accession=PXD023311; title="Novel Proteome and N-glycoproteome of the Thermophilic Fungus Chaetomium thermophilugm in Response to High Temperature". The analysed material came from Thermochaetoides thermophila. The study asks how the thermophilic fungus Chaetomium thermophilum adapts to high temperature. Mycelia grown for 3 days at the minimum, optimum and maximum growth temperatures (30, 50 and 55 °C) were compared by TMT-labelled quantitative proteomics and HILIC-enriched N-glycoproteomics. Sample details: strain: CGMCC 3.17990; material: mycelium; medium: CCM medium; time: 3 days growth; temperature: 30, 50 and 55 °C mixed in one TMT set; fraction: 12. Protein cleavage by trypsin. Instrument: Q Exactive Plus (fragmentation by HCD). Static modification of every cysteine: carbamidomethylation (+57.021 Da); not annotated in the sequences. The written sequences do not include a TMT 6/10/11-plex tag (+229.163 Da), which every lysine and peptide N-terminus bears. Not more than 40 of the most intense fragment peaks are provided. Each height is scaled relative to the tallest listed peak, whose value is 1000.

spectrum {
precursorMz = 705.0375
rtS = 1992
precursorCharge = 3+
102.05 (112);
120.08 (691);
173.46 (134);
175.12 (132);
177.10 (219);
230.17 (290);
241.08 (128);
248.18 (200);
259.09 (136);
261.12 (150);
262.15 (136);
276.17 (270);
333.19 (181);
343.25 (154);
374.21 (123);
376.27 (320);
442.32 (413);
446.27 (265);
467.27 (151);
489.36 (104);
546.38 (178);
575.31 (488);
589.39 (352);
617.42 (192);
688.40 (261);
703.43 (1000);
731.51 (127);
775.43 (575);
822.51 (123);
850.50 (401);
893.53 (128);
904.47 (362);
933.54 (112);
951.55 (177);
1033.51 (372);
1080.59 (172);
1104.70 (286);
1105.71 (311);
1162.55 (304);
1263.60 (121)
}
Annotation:
y1	175.12
y2	262.15
y3	333.19
y4	446.27
y5	575.31
y6	688.40
y7	775.43
y8	904.47
y9	1033.51
y10	1162.55
y11	1263.60
b1	343.25
b2	442.32
b3	589.39
b4	703.43
b5	850.50
b6	951.55
b7	1080.59
b6-H2O	933.54
a5	822.51
EE-H2O internal	241.08
EE internal	259.09
immonium E	102.05
immonium F	120.08
cleaved tag	230.17
Best hit: IVFNFTEEESIELASR - very high
Modifications: only the fixed ones | Theoretical neutral mass: 2112.0942 Da | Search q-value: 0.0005 | Taxon: Chaetomium thermophilum | Measured neutral mass: 2112.091 Da | Order taken from the database: none